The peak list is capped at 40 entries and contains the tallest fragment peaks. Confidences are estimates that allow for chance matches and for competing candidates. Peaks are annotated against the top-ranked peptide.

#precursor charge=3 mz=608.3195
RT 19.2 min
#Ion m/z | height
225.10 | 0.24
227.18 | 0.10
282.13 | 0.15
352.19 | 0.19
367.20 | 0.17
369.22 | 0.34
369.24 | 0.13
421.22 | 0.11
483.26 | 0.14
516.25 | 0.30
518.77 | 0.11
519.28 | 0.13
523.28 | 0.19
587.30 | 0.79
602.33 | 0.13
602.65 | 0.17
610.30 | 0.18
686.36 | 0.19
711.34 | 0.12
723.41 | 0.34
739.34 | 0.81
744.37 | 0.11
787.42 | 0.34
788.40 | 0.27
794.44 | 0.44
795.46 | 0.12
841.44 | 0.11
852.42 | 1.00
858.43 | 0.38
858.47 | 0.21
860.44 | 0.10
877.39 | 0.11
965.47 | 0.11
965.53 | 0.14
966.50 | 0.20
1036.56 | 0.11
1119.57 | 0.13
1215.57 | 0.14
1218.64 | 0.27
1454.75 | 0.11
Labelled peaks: y3 +PPR 369.22, y4 +M[+15.9949] 516.25, y5 +A 587.30, y6 +V 686.36, y7 +T 787.42, y8 +A 858.47, b2 +SH 225.10, b3 +G 282.13, b7 610.30, b8 +E 739.34, b9 +L 852.42, b10++ +I 483.26, b11 +A 1036.56, b11++ 518.77, b15 1454.75, y3-NH3 352.19, y7-CH4SO 723.41, y8-NH3 841.44, y8-NH3++ 421.22, b12-H2O 1119.57, b13-H2O 1218.64, a8 711.34, prec-H2O+++ 602.33, prec-NH3+++ 602.65, internal LI 227.18
Candidate peptides:
1) SHGLASGELIATVAM[+15.9949]PPR | confident, 99%
PTMs: oxidation on M15
Formula: C78H131N23O25S
Calculated mass: 1821.9407 Da
Precursor mass error: -2.2 ppm
Explained intensity: 71%
Bonds covered: 11 of 17
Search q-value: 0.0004

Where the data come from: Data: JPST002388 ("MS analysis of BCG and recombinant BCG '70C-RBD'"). The study checks expression of a recombinant fusion protein (MPB70 C-terminal region with the SARS-CoV-2 spike receptor-binding domain) in Mycobacterium bovis BCG. Culture filtrate and cell lysate of parental BCG and recombinant BCG 70C-RBD were separated by SDS-PAGE, and bands near 40 and 60 kDa were analysed by LC-MS/MS. Sample conditions: organism: Mycobacterium bovis BCG; medium: Sauton medium; extract: SDS-PAGE gel band, in-gel trypsin digest. Peptides were produced with trypsin as the protease. MS used: TripleTOF 5600.